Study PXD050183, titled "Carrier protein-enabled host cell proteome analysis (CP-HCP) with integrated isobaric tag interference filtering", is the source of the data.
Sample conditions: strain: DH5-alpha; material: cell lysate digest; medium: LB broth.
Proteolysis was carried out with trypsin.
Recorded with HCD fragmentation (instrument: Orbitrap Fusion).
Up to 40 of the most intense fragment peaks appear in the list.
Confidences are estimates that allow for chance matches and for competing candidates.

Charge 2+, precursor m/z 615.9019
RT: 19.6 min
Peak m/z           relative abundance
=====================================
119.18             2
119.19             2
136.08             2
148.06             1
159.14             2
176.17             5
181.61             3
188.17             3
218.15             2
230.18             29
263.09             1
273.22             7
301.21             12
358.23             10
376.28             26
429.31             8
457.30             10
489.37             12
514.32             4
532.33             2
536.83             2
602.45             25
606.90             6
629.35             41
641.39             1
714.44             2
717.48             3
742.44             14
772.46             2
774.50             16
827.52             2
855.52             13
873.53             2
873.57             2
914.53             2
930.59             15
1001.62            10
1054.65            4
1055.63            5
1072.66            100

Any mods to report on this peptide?
Yes. Modification list: a TMT 6/10/11-plex tag on the N-terminus and a TMT 6/10/11-plex tag on K8.

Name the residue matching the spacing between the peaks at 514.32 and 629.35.
Spacing 115.03 -> aspartate (D), residue mass 115.03.

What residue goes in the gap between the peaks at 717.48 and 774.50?
With a residue mass of 57.02, glycine (G) matches the gap of 57.02.

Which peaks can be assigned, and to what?
376.28 y1 +K(tmt)
489.37 y2 +I
602.45 y3 +I
717.48 y4 +D
774.50 y5 +G
873.57 y6 +V
930.59 y7 +G
301.21 b1 +(tmt)-A
358.23 b2 +G
457.30 b3 +V
514.32 b4 +G
629.35 b5 +D
742.44 b6 +I
855.52 b7 +I
273.22 a1
429.31 a3
714.44 a6
827.52 a7
606.90 precursor-H2O++

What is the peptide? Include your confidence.
(tmt)-AGVGDIIK(tmt) - secure, 99%

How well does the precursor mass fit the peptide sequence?
m/z calculated: 615.8947. Resulting error: +11.6 ppm.

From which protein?
Large ribosomal subunit protein uL14 (rplN, P0ADY5), residues 33 to 40.

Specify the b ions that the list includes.
b1, b2, b3, b4, b5, b6 and b7.

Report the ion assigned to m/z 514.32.
What appears at m/z 514.32 is b4, namely the first 4 residues (AGVG), charge 1+.